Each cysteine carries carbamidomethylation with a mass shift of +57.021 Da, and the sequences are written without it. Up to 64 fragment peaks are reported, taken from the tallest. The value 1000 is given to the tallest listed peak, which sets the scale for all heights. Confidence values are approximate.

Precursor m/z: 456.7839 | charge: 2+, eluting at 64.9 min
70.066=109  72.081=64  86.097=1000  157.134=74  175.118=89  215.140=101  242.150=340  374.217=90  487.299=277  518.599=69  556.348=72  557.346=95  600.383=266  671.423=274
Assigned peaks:
- y1 +R, 175.118
- y3 +QA, 374.217
- y4 +L, 487.299
- y5 +L, 600.383
- y6 +A, 671.423
- b3 +AGL, 242.150
- L/I immonium, 86.097
Interpretation: AGLALLQAR, firm
PTMs: none; Explained intensity: 80%; Cleavages seen: 5 of 8; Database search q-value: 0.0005; Precursor neutral mass: 911.553 Da; Stretches of unproven order: A1-L3, Q7-A8

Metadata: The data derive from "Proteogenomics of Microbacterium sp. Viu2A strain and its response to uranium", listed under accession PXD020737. Origin (species): Microbacterium sp. Sample details: strain: Viu2A. For digestion, trypsin was used. Instrument: Q Exactive HF.